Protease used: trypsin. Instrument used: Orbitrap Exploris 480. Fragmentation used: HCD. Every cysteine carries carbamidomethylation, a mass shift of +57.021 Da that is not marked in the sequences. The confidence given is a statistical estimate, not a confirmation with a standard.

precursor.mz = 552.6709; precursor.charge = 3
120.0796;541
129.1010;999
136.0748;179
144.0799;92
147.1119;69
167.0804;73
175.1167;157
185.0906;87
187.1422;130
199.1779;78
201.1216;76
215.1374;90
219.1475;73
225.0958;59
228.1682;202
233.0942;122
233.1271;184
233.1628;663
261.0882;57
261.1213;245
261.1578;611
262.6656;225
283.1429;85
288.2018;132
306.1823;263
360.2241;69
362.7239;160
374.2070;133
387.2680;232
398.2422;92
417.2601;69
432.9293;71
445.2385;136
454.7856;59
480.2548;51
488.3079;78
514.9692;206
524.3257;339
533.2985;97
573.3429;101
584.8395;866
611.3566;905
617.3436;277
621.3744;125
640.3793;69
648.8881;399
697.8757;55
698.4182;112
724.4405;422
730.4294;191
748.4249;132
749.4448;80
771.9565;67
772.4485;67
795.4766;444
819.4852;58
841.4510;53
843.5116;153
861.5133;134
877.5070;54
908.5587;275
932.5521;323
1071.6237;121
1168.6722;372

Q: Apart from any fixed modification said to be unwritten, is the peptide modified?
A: The answer is no.

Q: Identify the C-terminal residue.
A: Arginine, symbol R.

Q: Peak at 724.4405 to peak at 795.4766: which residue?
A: The gap equals 71.0361 and corresponds to alanine (A), which has a residue mass of 71.0371.

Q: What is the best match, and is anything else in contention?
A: LFVKPYLAISHVLR
Probability correct: 0.99

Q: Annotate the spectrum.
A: 120.0796 = Imm-F, 136.0748 = Imm-Y, 175.1167 = y1, 201.1216 = internal IS, 225.0958 = internal SH, 228.1682 = internal VK, 233.1271 = internal PY-CO, 233.1628 = a2, 261.1213 = internal PY, 261.1578 = b2, 262.6656 = y4(2+), 288.2018 = y2, 306.1823 = y5(2+), 360.2241 = b3, 362.7239 = y6(2+), 374.2070 = internal PYL, 387.2680 = y3, 398.2422 = y7(2+), 432.9293 = y11(3+), 445.2385 = internal PYLA, 454.7856 = y8(2+), 514.9692 = y13(3+), 524.3257 = y4, 584.8395 = y10(2+), 611.3566 = y5, 640.3793 = y11-NH3(2+), 648.8881 = y11(2+), 698.4182 = y12(2+), 724.4405 = y6, 730.4294 = b6-H2O, 771.9565 = y13(2+), 795.4766 = y7, 843.5116 = b7-H2O, 861.5133 = b7, 908.5587 = y8, 932.5521 = b8, 1071.6237 = y9, 1168.6722 = y10